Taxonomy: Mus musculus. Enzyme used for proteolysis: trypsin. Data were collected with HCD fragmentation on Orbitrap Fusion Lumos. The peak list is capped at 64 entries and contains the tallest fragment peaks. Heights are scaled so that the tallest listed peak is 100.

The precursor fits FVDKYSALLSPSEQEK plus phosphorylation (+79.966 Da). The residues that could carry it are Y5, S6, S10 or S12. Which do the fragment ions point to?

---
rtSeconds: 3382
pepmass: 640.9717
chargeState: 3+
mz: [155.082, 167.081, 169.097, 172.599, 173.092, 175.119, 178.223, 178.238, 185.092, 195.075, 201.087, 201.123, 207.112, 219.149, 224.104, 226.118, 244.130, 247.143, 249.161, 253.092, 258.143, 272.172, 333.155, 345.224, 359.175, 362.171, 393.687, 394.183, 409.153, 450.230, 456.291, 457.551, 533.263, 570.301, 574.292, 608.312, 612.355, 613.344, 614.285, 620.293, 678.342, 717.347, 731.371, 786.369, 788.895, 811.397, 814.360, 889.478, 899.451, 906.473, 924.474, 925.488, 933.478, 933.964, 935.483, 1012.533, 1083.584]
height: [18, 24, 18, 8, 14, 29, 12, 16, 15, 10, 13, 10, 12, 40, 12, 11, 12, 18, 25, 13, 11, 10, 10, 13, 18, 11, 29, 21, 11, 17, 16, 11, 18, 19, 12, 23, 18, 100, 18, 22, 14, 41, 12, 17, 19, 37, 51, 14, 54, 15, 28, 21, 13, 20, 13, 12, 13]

The ion evidence from y6^2 at 359.175, y5 at 620.293 and y6 at 717.347 matches a modified S10 and not a modification on S12. When tested against b7 at 811.397 and b8 at 924.474, the placement at S10 holds and the placement at S6 does not. What is seen for b7 at 811.397 and b8 at 924.474 fits S10 and does not fit Y5. The modification is assigned to S10: FVDKYSALLS(ph)PSEQEK.

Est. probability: 0.99
Explained peaks:
m/z 533.263: y4
m/z 620.293: y5
m/z 717.347: y6
m/z 359.175: y6^2
m/z 247.143: b2
m/z 362.171: b3
m/z 811.397: b7
m/z 924.474: b8
m/z 258.143: y2-H2O
m/z 786.369: y7-H3PO4
m/z 393.687: y7-H3PO4^2
m/z 899.451: y8-H3PO4
m/z 450.230: y8-H3PO4^2
m/z 1012.533: y9-H3PO4
m/z 1083.584: y10-H3PO4
m/z 731.371: y13-H3PO4^2
m/z 788.895: y14-H3PO4^2
m/z 906.473: b8-H2O
m/z 814.360: b14-H2O^2
m/z 219.149: a2
m/z 608.312: p-H3PO4^3
m/z 167.081: internal PS-H2O
m/z 185.092: internal PS
m/z 244.130: internal DK